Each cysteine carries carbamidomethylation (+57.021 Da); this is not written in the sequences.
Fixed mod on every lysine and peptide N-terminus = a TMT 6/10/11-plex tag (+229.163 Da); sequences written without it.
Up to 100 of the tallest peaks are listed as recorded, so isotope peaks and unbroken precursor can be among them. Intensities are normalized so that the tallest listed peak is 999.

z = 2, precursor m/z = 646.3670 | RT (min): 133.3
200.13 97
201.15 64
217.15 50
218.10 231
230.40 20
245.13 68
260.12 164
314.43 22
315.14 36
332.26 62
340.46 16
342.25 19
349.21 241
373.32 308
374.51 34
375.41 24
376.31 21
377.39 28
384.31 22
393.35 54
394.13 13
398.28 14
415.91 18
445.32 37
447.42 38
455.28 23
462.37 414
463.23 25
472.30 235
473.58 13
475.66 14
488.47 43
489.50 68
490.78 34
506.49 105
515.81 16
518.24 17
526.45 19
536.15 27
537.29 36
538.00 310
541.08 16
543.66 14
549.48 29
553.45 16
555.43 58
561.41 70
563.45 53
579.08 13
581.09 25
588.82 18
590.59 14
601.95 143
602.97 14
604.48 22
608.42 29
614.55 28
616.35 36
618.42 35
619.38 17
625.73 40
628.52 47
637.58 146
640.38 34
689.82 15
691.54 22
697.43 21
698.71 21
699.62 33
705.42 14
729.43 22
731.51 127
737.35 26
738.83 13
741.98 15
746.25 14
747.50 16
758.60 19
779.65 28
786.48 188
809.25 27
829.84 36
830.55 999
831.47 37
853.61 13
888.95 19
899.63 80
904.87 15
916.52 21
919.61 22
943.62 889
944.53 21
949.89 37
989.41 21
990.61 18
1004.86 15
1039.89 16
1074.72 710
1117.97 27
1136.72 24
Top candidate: YLGPAVLMQA (99%)
Calculated mass: 1290.7209 Da; Precursor error: -1.1 ppm; Bonds covered: 7 of 9; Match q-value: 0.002; Organism: Mus musculus
Matched peaks: y2-H2O at 200.13 | y2 at 218.10 | y3-NH3 at 332.26 | y3 at 349.21 | b1 at 393.35 | y4-NH3 at 445.32 | y4 at 462.37 | y4 isotope at 463.23 | b2-H2O at 488.47 | b2 at 506.49 | y5 at 561.41 | b3 at 563.45 | precursor-H2O++ at 637.58 | y7 at 729.43 | b5 at 731.51 | y8 at 786.48 | b6 at 830.55 | b6 isotope at 831.47 | y9 at 899.63 | b7 at 943.62 | b7 isotope at 944.53 | b8 at 1074.72

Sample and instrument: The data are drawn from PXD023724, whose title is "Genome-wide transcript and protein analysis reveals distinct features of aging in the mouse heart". The sample was sourced from Mus musculus. The digestion used trypsin. The fragmentation method was CID, and the measurements were made on Orbitrap Fusion. Expect fragment mass errors of up to 0.5 m/z.